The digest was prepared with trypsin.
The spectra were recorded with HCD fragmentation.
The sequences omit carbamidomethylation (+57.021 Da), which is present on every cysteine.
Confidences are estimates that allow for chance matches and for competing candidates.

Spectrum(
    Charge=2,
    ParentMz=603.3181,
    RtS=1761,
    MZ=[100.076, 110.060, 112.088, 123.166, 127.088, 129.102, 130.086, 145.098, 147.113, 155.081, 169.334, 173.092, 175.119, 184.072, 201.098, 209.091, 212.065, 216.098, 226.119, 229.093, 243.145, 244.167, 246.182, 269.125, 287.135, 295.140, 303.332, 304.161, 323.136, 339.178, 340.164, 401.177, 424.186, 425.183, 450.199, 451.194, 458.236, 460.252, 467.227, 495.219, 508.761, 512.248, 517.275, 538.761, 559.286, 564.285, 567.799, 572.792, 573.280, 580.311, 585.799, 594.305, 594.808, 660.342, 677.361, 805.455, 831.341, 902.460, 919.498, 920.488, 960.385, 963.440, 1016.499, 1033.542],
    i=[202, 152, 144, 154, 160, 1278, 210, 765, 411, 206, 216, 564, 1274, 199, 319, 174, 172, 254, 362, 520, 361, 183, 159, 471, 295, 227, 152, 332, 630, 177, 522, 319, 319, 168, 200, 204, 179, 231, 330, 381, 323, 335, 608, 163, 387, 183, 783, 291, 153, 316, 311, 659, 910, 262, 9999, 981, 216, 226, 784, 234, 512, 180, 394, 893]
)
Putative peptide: ATNNKPLYER
Reliability: near certain, 99%
Modified residues: none | Calculated monoisotopic mass: 1204.6200 Da | Error: +1.3 ppm | Share of listed intensity explained: 71% | Neutral mass: 1204.622 Da | Peptide ends: one end was not made by the enzyme
Ions assigned: 175.12 y1+ | 304.16 y2+ | 467.23 y3+ | 580.31 y4+ | 677.36 y5+ | 805.46 y6+ | 919.50 y7+ | 460.25 y7++ | 1033.54 y8+ | 517.28 y8++ | 567.80 y9++ | 173.09 b2+ | 287.14 b3+ | 401.18 b4+ | 450.20 y3-NH3+ | 660.34 y5-NH3+ | 508.76 y8-NH3++ | 559.29 y9-NH3++ | 155.08 b2-H2O+ | 269.13 b3-H2O+ | 512.25 b5-NH3+ | 145.10 a2+ | 594.31 parent-H2O++ | 594.81 parent-NH3++ | 201.10 NN-CO internal | 216.10 TN internal | 229.09 NN internal | 243.15 NK internal | 458.24 TNNK internal | 112.09 imm. R-NH3